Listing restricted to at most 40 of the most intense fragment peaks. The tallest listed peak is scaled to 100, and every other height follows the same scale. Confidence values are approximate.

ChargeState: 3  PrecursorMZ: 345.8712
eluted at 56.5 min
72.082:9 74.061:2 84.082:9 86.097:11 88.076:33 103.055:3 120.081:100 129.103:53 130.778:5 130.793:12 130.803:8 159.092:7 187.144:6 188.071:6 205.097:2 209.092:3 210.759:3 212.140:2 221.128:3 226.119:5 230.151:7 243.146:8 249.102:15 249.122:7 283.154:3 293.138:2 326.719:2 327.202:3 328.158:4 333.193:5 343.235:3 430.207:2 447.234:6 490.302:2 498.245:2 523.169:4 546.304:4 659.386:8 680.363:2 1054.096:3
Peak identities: 205.097 = y1 +W, 333.193 = y2 +K, 447.234 = y3 +N, 546.304 = y4 +V, 659.386 = y5 +I, 249.122 = b2 +FT, 490.302 = b4 +KI, 430.207 = y3-NH3, 221.128 = a2, 212.140 = internal-TK-H2O, 230.151 = internal-TK, 243.146 = internal-NK, 327.202 = internal-IVN, 343.235 = internal-TKI, 72.082 = imm(V), 74.061 = imm(T), 84.082 = imm(K-NH3), 86.097 = imm(L/I), 120.081 = imm(F), 159.092 = imm(W)
Match: FTKIVNKW [0.99]
Monoisotopic mass: 1034.5913 Da; Matched intensity: 54%; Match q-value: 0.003; Neutral mass: 1034.592 Da; Stretches of unproven order: F1-T2

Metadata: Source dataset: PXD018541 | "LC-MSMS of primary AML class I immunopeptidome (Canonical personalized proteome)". Organism of origin: Homo sapiens. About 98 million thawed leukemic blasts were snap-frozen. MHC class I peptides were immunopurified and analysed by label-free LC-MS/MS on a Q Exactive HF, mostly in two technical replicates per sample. Experimental condition: material: leukemic blasts; clinical group: acute myeloid leukemia; extract: MHC class I peptides. The peptides under study were measured in the absence of a protease digestion step. Source instrument: Q Exactive HF.